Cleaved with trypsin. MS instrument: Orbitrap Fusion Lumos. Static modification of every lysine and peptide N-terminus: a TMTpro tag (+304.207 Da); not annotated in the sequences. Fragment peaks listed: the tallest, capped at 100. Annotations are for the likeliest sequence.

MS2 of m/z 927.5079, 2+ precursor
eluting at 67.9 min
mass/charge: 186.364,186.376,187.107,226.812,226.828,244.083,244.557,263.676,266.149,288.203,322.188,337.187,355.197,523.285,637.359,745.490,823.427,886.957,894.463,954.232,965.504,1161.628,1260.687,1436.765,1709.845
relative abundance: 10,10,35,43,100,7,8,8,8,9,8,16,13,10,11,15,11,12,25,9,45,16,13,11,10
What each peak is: y2+ (187.107) | internal PAP (266.149) | y4-H2O+ (337.187) | y4+ (355.197) | y6+ (523.285) | b3+ (637.359) | b5+ (823.427) | b6+ (894.463) | b7+ (965.504) | b9+ (1161.628) | b10+ (1260.687)
Match: FGQGEAAPVVAPAPAPA
Confidence in the match: almost certain
Modified residues: only the fixed ones | Formula: C79[13C]7H133N19[15N]2O24 | Intensity explained: 44% | Bonds covered: 9 of 16 | Neutral mass: 1853.001 Da | Order not fixed by the main ion series: F1-Q3, G4-E5, P8-V9, P12-A13, P14-A15, P16-A17